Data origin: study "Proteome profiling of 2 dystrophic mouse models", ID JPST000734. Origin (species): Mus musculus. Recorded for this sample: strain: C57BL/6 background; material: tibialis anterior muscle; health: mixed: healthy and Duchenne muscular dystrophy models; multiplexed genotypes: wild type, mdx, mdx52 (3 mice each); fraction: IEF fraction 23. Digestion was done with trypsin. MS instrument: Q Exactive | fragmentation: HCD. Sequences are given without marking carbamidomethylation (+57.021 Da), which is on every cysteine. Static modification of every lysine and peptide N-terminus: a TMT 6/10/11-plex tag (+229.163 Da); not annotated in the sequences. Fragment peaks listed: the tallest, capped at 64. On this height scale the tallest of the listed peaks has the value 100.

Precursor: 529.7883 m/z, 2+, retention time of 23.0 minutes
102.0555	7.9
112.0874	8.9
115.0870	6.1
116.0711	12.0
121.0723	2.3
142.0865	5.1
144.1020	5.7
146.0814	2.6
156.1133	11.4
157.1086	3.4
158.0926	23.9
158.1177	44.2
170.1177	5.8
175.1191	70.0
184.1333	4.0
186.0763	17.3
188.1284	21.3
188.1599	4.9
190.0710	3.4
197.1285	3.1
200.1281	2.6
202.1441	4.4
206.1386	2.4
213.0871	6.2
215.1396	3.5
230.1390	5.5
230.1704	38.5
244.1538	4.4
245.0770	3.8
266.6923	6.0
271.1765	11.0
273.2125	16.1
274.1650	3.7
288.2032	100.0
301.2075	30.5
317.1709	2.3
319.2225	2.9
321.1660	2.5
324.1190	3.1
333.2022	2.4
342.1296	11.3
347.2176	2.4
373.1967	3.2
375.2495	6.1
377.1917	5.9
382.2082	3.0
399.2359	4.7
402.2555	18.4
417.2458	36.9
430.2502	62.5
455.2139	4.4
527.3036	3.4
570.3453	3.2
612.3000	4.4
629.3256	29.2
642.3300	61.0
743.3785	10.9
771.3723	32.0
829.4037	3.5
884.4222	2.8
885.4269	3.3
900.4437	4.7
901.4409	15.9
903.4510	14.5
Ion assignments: 175.1191 (y1); 288.2032 (y2); 417.2458 (y3); 629.3256 (y5); 301.2075 (b1); 430.2502 (b2); 527.3036 (b3); 642.3300 (b4); 771.3723 (b5); 157.1086 (y1-H2O); 158.0926 (y1-NH3); 271.1765 (y2-NH3); 399.2359 (y3-H2O); 612.3000 (y5-NH3); 273.2125 (a1); 402.2555 (a2); 743.3785 (a5); 213.0871 (internal-PD); 245.0770 (internal-DE); 324.1190 (internal-EPD-H2O); 342.1296 (internal-EPD); 455.2139 (internal-PDEL); 102.0555 (immonium E); 112.0874 (immonium R-NH3); 230.1704 (tag ion)
Proposed peptides:
  AEPDELR 0.99
Mods: only the fixed ones
Theoretical neutral mass: 1057.5607 Da
Precursor mass error: +1.3 ppm
Intensity explained: 70%